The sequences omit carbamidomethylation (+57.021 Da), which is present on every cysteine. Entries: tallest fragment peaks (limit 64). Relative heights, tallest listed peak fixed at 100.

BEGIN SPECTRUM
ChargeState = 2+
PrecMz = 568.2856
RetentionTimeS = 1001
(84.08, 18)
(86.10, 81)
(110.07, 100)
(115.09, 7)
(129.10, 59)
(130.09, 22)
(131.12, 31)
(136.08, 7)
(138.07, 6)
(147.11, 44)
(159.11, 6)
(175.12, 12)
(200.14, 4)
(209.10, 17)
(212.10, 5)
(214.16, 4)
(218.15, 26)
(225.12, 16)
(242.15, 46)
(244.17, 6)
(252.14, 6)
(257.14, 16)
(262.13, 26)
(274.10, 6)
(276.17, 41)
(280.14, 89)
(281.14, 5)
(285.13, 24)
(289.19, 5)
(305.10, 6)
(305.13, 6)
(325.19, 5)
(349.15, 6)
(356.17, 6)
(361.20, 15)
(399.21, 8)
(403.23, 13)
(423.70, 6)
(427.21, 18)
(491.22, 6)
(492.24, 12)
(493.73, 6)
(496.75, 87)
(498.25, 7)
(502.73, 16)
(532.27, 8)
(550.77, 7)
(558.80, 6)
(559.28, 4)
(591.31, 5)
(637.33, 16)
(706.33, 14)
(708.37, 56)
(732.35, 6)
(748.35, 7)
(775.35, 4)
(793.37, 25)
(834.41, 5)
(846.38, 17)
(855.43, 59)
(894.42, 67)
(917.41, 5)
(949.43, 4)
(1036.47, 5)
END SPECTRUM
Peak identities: 175.12: y1; 276.17: y2; 492.24: y4; 591.31: y5; 706.33: y6; 793.37: y7; 894.42: y8; 242.15: b2; 502.73: y9-H2O++; 225.12: b2-NH3; 325.19: b3-H2O; 214.16: a2; 559.28: precursor-H2O++; 86.10: Imm-L/I
Peptide: IQTSDVTDTR
Probability: 98%
Calculated mass: 1134.5517 Da
Error: +4.4 ppm
Share of listed intensity explained: 27%
Bond coverage: 7 of 9
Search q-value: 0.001
Protein: RNA helicase (PSYICH_LOCUS1688, A0A9P0CEE1)
Position in protein: 43-52
Species: Psylliodes chrysocephalus
Measured neutral mass: 1134.557 Da
Residues the ladder does not order: I1-Q2, T7-D8
Apparently also in the isolation window: AAHFAAYNAAK (2+), giving 147.11: y1; 218.15: y2; 280.14: b3; 289.19: y3; 403.23: y4; 427.21: b4; 498.25: b5; 637.33: y6; 708.37: y7; 732.35: b7; 855.43: y8

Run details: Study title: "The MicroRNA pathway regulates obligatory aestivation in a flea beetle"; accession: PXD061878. Source species: Psylliodes chrysocephalus. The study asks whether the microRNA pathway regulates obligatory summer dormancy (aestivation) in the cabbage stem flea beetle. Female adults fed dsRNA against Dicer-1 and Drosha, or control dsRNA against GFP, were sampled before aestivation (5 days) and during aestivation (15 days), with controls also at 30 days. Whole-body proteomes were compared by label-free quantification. Recorded for this sample: material: whole body, adult females (pool of 4). The digestion used trypsin. Fragmentation: HCD; instrument: Q Exactive.